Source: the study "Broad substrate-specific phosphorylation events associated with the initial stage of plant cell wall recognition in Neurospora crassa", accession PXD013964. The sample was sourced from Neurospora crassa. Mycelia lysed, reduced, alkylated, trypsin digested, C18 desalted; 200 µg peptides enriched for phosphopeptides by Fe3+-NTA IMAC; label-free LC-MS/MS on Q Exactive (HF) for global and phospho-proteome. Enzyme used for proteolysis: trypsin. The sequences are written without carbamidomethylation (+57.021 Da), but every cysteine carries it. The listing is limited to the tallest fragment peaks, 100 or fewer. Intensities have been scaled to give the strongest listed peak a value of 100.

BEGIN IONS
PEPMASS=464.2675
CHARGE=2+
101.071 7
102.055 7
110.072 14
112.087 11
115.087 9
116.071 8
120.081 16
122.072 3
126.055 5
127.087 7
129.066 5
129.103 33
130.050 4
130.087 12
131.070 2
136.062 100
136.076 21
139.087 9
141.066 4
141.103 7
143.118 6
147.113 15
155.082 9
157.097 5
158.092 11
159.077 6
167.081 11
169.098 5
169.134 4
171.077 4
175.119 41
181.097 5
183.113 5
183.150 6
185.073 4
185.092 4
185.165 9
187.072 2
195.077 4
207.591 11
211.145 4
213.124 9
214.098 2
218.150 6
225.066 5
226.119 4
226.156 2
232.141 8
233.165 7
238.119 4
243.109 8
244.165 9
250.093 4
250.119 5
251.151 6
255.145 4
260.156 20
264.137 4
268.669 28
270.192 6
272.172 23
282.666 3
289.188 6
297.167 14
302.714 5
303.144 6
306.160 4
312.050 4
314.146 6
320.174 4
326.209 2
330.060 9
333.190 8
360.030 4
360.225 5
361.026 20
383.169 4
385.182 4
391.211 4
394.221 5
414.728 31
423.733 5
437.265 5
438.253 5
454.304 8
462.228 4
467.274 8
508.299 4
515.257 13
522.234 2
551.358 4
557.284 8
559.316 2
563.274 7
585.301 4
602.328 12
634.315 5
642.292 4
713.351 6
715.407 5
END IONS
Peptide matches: {"[Acetyl]-AVINQAAAK": 0.90}
Calculated mass: 926.5185 Da | Matched intensity: 13% | Cleavages seen: 6 of 8 | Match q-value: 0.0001 | Organism: Neurospora crassa | Order not fixed by the main ion series: A1-V2, N4-Q5
Peak identities: 101.071 (immonium Q), 129.103 (y1-H2O), 130.087 (y1-NH3), 147.113 (y1), 213.124 (b2), 218.150 (y2), 289.188 (y3), 326.209 (b3), 360.225 (y4), 585.301 (y6-NH3), 602.328 (y6), 715.407 (y7)